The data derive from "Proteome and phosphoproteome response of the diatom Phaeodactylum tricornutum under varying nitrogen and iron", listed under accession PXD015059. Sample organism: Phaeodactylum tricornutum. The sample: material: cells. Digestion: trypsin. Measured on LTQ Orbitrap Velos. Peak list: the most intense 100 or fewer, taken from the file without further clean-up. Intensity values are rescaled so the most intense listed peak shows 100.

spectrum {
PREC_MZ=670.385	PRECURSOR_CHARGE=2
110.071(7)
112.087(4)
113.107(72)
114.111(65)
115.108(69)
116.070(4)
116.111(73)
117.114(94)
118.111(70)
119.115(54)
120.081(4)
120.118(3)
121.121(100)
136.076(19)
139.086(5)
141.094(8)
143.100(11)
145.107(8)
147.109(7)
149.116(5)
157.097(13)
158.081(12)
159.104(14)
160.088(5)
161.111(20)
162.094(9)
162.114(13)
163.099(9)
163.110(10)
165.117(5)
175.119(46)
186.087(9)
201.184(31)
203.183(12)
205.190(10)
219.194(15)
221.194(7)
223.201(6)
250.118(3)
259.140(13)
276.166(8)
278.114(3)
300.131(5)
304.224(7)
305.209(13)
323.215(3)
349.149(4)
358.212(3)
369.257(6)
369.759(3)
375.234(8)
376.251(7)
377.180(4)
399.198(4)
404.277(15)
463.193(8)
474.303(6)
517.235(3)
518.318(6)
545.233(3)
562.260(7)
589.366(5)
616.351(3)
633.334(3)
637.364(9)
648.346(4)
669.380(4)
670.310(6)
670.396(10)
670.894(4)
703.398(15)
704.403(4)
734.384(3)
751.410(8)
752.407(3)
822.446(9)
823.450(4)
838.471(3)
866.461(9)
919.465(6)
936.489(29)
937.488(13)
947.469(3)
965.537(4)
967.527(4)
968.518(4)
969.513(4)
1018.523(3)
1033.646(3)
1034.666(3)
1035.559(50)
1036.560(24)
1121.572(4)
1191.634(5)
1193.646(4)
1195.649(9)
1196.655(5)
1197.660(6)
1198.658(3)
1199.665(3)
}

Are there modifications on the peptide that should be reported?
Yes, list an iTRAQ 8-plex tag on the N-terminus.

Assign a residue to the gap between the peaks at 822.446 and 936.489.
Observed 114.043, residue mass 114.043, matched to asparagine (N).

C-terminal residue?
Arginine [R].

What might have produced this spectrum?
{"[+304.2054]-VNANYVVTR": "99%"}

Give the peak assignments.
y(1) 175.119, y(2) 276.166, y(3) 375.234, y(4) 474.303, y(5) 637.364, y(6) 751.410, y(7) 822.446, y(8) 936.489, b(1) 404.277, b(2) 518.318, b(3) 589.366, b(4) 703.398, b(5) 866.461, b(6) 965.537, y(2)-NH3 259.140, y(3)-NH3 358.212, y(6)-NH3 734.384, y(8)-NH3 919.465, a(5) 838.471, internal NAN 300.131, internal ANY 349.149, internal NYV 377.180, internal NANY 463.193, R-NH3 immonium 112.087, Y immonium 136.076, reporter 113.107, reporter 114.111, reporter 115.108, reporter 116.111, reporter 117.114, reporter 118.111, reporter 119.115, reporter 120.118, reporter 121.121, b(4) isotope 704.403, y(6) isotope 752.407, y(7) isotope 823.450, y(8) isotope 937.488

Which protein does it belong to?
Cell cycle control protein (PHATRDRAFT_45223, B7FWW6), residues 319 to 327.